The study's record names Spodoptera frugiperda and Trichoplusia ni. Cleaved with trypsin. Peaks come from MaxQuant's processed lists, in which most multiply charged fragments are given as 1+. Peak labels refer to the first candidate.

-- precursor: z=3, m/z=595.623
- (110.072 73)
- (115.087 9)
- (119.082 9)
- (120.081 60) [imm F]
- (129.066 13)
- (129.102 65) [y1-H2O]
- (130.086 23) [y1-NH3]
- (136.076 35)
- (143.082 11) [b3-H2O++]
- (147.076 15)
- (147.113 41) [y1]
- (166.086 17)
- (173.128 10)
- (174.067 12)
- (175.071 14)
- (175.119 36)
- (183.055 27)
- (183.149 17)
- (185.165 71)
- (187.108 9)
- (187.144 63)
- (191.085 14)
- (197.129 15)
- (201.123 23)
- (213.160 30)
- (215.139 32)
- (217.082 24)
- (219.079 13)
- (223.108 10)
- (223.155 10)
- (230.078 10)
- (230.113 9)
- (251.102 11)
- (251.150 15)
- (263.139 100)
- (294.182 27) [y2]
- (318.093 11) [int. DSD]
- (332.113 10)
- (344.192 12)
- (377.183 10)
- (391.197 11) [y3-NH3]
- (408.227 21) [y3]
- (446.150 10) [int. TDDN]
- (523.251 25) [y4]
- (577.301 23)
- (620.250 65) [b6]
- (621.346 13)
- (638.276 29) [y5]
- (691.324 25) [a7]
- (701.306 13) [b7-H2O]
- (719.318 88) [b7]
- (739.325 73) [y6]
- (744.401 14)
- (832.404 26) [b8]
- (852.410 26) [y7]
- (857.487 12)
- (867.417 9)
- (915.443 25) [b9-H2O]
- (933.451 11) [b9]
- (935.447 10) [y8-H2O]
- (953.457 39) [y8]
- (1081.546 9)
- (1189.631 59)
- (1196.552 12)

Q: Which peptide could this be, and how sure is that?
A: KSSDSDVITLTDDNFK (confidence 99%)

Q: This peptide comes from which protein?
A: protein disulfide-isomerase (LOC118275759, A0A9R0EZQ4, Spodoptera frugiperda), residues 146 to 161; number of other genes with the same peptide: 1.

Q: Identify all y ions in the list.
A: y1, y2, y3, y4, y5, y6, y7 and y8.

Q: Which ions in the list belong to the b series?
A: b6, b7, b8 and b9.

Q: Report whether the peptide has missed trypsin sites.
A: 1 altogether: after K1.